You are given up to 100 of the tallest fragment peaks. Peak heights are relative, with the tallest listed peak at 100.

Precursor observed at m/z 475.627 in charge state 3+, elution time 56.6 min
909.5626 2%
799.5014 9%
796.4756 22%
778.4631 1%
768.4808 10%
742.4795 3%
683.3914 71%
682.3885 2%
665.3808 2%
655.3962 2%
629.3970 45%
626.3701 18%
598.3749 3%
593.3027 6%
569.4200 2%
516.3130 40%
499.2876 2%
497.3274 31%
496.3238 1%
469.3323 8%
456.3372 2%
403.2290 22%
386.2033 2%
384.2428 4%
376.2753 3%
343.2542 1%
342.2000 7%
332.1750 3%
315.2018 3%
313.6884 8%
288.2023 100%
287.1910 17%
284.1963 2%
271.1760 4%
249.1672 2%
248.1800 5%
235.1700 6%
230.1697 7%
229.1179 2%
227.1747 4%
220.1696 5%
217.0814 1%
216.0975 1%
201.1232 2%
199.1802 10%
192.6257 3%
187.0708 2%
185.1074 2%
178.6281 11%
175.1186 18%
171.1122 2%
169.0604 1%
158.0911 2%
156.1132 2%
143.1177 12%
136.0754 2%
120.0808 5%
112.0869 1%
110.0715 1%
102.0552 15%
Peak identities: 175.1186 = y1 +R; 288.2023 = y2 +L; 403.2290 = y3 +D; 516.3130 = y4 +L; 629.3970 = y5 +I; 315.2018 = y5²⁺; 742.4795 = y6 +I; 799.5014 = y7 +G; 287.1910 = b1 +[TMT6plex]-G; 384.2428 = b2 +P; 497.3274 = b3 +L; 626.3701 = b4 +E; 683.3914 = b5 +G; 796.4756 = b6 +I; 909.5626 = b7 +I; 158.0911 = y1-NH3; 271.1760 = y2-NH3; 386.2033 = y3-NH3; 499.2876 = y4-NH3; 665.3808 = b5-H2O; 778.4631 = b6-H2O; 469.3323 = a3; 598.3749 = a4; 655.3962 = a5; 768.4808 = a6; 143.1177 = internal-GI-CO; 169.0604 = internal-EG-H2O; 171.1122 = internal-GI; 187.0708 = internal-EG; 199.1802 = internal-II-CO; 201.1232 = internal-LD-CO; 227.1747 = internal-II; 229.1179 = internal-LD; 284.1963 = internal-GII; 342.2000 = internal-ILD; 102.0552 = Imm-E; 112.0869 = Imm-R-NH3; 230.1697 = intact tag
Hits:
* [TMT6plex]-GPLEGIILDLR - 0.99
Modified residues: a TMT 6/10/11-plex tag on the N-terminus; Formula: C62[13C]4H114N15[15N]O18; Theoretical neutral mass: 1423.8602 Da; Matched intensity: 87%; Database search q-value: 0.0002; Order not shown by the fragments: none

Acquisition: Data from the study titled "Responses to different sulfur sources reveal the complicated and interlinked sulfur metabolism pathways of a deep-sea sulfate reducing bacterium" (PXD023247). The sample comes from Oceanidesulfovibrio marinus. Digest: trypsin. Instrument: Q Exactive Plus; fragmentation: HCD.